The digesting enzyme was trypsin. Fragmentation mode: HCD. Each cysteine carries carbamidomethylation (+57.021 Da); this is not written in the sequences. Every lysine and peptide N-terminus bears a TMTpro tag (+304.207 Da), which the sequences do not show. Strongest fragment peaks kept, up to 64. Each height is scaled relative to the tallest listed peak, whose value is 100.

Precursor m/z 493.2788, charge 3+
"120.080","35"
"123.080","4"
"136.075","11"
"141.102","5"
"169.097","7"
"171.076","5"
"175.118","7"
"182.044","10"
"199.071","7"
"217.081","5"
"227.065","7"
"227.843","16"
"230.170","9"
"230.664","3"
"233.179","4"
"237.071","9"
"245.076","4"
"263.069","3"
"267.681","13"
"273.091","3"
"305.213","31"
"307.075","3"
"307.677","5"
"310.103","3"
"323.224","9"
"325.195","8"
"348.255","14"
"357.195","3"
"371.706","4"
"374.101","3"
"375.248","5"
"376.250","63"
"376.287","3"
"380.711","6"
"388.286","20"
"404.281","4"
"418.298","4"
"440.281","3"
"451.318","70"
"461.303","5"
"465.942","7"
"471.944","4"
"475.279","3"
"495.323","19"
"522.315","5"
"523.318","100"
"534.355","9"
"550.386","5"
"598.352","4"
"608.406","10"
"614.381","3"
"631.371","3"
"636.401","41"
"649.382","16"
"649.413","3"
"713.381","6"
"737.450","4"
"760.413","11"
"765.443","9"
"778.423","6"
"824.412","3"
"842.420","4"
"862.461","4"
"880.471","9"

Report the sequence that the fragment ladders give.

A precursor at m/z 493.2788 with charge 3+ means a neutral mass of 1476.815 Da.

From the C-terminus, the y series, with water plus one proton (19.018) as its origin:
y1 451.318: +432.300 = K(+304.21)
y2 598.352: +147.034 = M(+15.99)
y3 713.381: +115.029 = D
y4 842.420: +129.039 = E
Final y -> MH+: 635.40 = unidentified residues

In the b series, reading runs from the N-terminus and begins at a proton (1.007):
b1 376.250: +375.243 = A with the terminal +304.21
b2 523.318: +147.068 = F
b3 636.401: +113.083 = L/I
b4 765.443: +129.042 = E
b5 880.471: +115.028 = D
MH+ - H2O - last b ion: 579.34 = possibly K(+304.21) + M(+15.99) (order not shown)

The matched sequence, AFLEDM(+15.99)K, has a theoretical mass of 1476.814 Da. The masses do not tell L from I, so that choice is not read from the ladders.

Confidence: high, 99%
Peak assignments: imm F 120.080; int(ED-28) 217.081; int(ED-18) 227.065; int(ED) 245.076; int(DM(+15.99)) 263.069; whole tag 305.213; y3-64(2+) 325.195; a1 348.255; y3(2+) 357.195; b1 376.250; y1 451.318; precursor-64(3+) 471.944; a2 495.323; b2 523.318; y2-64 534.355; y2 598.352; a3 608.406; b3 636.401; y3-64 649.382; y3 713.381; a4 737.450; b4 765.443; y4-64 778.423; y4-18 824.412; y4 842.420; b5-18 862.461; b5 880.471